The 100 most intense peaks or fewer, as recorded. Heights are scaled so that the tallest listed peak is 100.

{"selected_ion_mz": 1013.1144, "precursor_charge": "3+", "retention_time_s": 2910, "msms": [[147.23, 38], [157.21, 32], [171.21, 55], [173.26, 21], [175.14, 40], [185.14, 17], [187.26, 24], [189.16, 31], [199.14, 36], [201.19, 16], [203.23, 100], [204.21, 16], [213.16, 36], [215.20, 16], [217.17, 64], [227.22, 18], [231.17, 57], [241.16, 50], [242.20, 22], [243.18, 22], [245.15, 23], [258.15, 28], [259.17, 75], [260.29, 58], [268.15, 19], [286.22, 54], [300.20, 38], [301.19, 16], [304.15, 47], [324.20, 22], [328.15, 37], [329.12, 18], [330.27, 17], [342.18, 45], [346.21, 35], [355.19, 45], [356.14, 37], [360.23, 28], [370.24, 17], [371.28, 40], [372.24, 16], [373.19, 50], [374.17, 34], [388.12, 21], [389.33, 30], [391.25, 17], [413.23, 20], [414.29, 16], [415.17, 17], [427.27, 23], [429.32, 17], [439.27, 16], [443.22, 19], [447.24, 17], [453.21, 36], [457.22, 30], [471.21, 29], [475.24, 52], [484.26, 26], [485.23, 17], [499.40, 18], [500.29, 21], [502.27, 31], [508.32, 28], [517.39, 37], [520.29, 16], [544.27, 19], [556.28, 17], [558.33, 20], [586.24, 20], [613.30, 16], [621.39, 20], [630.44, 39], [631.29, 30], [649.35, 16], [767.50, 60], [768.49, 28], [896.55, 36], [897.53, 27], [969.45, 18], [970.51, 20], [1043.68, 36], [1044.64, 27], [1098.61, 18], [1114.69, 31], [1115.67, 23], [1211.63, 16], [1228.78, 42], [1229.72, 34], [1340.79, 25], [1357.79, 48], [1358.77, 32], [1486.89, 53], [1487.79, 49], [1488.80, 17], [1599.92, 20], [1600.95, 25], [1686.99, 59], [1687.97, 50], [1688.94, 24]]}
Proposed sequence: SDTSEEETEEDVSLEENAFEHLQELK (firm, 99%)
Modified residues: none | Error: +0.2 ppm | Share of listed intensity explained: 39% | Cleavages seen: 19 of 25 | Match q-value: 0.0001 | Source protein: Protein sel-1 homolog 1 (LOC409281, A0A7M7MNA5) | Protein's organism: Apis mellifera | Precursor neutral mass: 3036.321 Da | Residues the ladder does not order: S1-D2, E7-V12
Fragment annotation:
m/z 147.23: y1
m/z 260.29: y2
m/z 389.33: y3
m/z 517.39: y4
m/z 630.44: y5
m/z 767.50: y6
m/z 896.55: y7
m/z 1043.68: y8
m/z 1114.69: y9
m/z 1228.78: y10
m/z 1357.79: y11
m/z 1486.89: y12
m/z 1599.92: y13
m/z 1686.99: y14
m/z 203.23: b2
m/z 304.15: b3
m/z 391.25: b4
m/z 520.29: b5
m/z 649.35: b6
m/z 499.40: y4-H2O
m/z 1340.79: y11-NH3
m/z 185.14: b2-H2O
m/z 286.22: b3-H2O
m/z 502.27: b5-H2O
m/z 175.14: a2
m/z 768.49: y6 isotope
m/z 1044.64: y8 isotope
m/z 1115.67: y9 isotope
m/z 1229.72: y10 isotope
m/z 1358.77: y11 isotope
m/z 1487.79: y12 isotope
m/z 1687.97: y14 isotope

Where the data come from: Species: Apis mellifera. The protein sample was treated with trypsin for digestion. Peptides were fragmented with HCD and the spectra were recorded on Orbitrap Exploris 240. Fragment tolerance: 0.5 m/z.